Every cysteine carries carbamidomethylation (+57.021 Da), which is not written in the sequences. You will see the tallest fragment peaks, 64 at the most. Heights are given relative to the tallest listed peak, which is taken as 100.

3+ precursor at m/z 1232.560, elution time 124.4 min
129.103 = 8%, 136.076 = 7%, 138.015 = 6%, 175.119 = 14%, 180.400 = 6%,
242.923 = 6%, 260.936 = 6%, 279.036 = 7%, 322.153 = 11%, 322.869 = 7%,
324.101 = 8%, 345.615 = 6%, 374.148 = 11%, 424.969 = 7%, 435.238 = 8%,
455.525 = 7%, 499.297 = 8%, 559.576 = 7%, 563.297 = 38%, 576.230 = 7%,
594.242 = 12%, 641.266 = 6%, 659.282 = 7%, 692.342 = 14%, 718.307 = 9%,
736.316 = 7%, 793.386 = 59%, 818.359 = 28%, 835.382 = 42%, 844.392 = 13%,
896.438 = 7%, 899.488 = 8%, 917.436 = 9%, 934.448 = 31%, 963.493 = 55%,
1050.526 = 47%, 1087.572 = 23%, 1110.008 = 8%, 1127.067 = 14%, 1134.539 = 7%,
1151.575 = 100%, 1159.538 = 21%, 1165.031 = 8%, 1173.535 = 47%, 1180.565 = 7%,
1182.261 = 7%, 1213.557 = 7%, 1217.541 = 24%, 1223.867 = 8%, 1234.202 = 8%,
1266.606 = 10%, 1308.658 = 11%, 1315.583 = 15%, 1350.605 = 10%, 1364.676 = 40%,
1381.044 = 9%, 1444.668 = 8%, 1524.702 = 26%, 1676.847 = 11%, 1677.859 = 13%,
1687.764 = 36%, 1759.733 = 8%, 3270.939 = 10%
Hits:
1. QLSYDEVVNQSSPSNCTVYCGGVTSGLTEQLM[Oxidation]R | 99%
Modifications: oxidation on M32; Chemical formula: C152H243N43O58S3; Monoisotopic mass: 3694.6549 Da; Cleavages seen: 16 of 32; Protein's organism: Homo sapiens; Measured neutral mass: 3694.658 Da; Order not shown by the fragments: Q1-E6, N9-S12, P13-V18, G21-V23, G26-L27
Labelled peaks:
- y1, 175.119
- y2, 322.153
- y3, 435.238
- y4, 563.297
- y5, 692.342
- y6, 793.386
- y8, 963.493
- y9, 1050.526
- y10, 1151.575
- y13, 1364.676
- y14, 1524.702
- y15, 1687.764
- y15²⁺, 844.392
- y21²⁺, 1173.535
- b6, 736.316
- b7, 835.382
- b8, 934.448
- b12, 1350.605
- y4-CH4SO, 499.297
- y8-CH4SO, 899.488
- y10-CH4SO, 1087.572
- y10-NH3, 1134.539
- y21-NH3²⁺, 1165.031
- y24-H2O²⁺, 1315.583
- b6-H2O, 718.307
- b7-NH3, 818.359
- b8-NH3, 917.436
- b10-NH3, 1159.538
- int. YC, 324.101
- int. CGGV, 374.148
- int. PSNCTV, 659.282
- immonium Y, 136.076

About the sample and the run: Sample source (organism): Homo sapiens. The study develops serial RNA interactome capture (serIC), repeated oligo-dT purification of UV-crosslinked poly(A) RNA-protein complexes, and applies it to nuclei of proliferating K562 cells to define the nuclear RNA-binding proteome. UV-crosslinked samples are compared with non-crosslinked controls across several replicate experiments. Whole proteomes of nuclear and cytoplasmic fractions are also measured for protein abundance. The sample: strain: K562; material: nuclear fraction; extract: total protein; method: nanoLC-MS/MS Q Exactive Plus, data-dependent. Enzyme: trypsin. Note that fragmentation was by HCD.